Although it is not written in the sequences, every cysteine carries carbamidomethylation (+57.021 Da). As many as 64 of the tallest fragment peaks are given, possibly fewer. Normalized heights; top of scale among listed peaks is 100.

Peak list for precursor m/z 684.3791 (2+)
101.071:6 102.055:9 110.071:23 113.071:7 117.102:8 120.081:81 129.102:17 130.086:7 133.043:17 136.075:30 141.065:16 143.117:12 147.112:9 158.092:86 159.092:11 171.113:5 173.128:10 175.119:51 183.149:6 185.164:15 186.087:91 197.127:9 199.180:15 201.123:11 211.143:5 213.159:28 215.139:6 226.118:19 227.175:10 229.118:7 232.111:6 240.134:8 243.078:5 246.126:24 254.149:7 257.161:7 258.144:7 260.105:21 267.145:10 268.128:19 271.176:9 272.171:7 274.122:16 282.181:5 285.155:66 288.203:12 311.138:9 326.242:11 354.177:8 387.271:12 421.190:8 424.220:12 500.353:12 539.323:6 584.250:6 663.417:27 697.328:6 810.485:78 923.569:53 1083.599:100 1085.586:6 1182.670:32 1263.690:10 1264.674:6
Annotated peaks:
120.081  imm(F)
133.043  imm(C(cam))
136.075  imm(Y)
143.117  int(AV-CO)
158.092  a2
171.113  int(AV)
175.119  y1
185.164  int(LV-CO)
186.087  b2
213.159  int(LV)
232.111  int(VC-CO)
246.126  int(CI-CO)
257.161  a3
260.105  int(VC)
267.145  b3-H2O
268.128  b3-NH3
271.176  y2-NH3
274.122  int(CI)
285.155  b3
288.203  y2
311.138  int(FY)
326.242  int(LVL)
387.271  y3
421.190  int(CIF)
424.220  int(IFY)
500.353  y4
584.250  int(CIFY)
663.417  y5
810.485  y6
923.569  y7
1083.599  y8
1182.670  y9
Putative peptide: NAVCIFYLVLR (0.99)
Modifications: only the fixed ones
Elemental formula: C64H102N16O15S
Theoretical neutral mass: 1366.7431 Da
Explained intensity: 77%
Backbone bonds with an ion: 9 of 10
Organism: Homo sapiens
Order taken from the database: N1-A2

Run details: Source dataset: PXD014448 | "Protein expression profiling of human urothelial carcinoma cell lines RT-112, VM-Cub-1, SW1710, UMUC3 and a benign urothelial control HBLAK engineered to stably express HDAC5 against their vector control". The biological source of the sample is Homo sapiens. Recorded for this sample: strain: UM-UC-3; material: cultured cells; genotype: HDAC5 overexpression (lentiviral); health: urothelial carcinoma; medium: DMEM GlutaMAX with 10% fetal calf serum. Digestion protease: trypsin. Instrument: Q Exactive, HCD.